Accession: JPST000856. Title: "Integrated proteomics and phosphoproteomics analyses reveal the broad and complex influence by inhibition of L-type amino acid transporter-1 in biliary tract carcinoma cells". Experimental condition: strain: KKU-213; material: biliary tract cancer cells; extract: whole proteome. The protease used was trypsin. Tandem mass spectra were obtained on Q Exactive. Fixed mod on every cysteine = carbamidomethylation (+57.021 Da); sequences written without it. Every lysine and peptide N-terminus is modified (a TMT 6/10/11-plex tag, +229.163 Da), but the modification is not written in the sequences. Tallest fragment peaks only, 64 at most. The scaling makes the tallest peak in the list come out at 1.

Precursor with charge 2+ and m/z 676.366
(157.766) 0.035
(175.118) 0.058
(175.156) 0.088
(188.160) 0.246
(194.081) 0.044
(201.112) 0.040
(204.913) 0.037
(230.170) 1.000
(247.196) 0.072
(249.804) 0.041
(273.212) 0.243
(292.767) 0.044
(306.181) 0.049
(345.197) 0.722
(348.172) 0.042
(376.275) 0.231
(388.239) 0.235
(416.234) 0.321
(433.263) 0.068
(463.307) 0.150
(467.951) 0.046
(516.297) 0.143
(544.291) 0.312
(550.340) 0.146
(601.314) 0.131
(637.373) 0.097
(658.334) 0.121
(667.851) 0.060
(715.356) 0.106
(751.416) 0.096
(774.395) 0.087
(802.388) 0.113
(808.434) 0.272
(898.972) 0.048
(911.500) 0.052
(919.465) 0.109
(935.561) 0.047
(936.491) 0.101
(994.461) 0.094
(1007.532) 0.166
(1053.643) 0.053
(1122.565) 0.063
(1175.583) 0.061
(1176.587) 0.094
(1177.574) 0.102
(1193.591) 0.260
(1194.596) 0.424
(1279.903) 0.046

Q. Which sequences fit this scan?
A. DAQGGGSSSK 99%

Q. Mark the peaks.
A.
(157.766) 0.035 [?]
(175.118) 0.058 [?]
(175.156) 0.088 [?]
(188.160) 0.246 [?]
(194.081) 0.044 [?]
(201.112) 0.040 [?]
(204.913) 0.037 [?]
(230.170) 1.000 [whole tag]
(247.196) 0.072 [?]
(249.804) 0.041 [?]
(273.212) 0.243 [?]
(292.767) 0.044 [?]
(306.181) 0.049 [?]
(345.197) 0.722 [b1]
(348.172) 0.042 [?]
(376.275) 0.231 [y1]
(388.239) 0.235 [a2]
(416.234) 0.321 [b2]
(433.263) 0.068 [?]
(463.307) 0.150 [y2]
(467.951) 0.046 [?]
(516.297) 0.143 [a3]
(544.291) 0.312 [b3]
(550.340) 0.146 [y3]
(601.314) 0.131 [b4]
(637.373) 0.097 [y4]
(658.334) 0.121 [b5]
(667.851) 0.060 [precursor-NH3++]
(715.356) 0.106 [b6]
(751.416) 0.096 [y6]
(774.395) 0.087 [a7]
(802.388) 0.113 [b7]
(808.434) 0.272 [y7]
(898.972) 0.048 [?]
(911.500) 0.052 [?]
(919.465) 0.109 [y8-NH3]
(935.561) 0.047 [?]
(936.491) 0.101 [y8]
(994.461) 0.094 [?]
(1007.532) 0.166 [y9]
(1053.643) 0.053 [?]
(1122.565) 0.063 [?]
(1175.583) 0.061 [?]
(1176.587) 0.094 [?]
(1177.574) 0.102 [?]
(1193.591) 0.260 [?]
(1194.596) 0.424 [?]
(1279.903) 0.046 [?]

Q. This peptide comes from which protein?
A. AT-rich interactive domain-containing protein 4B (ARID4B, Q4LE39), residues 1121 to 1130.

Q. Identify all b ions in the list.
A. b1, b2, b3, b4, b5, b6 and b7.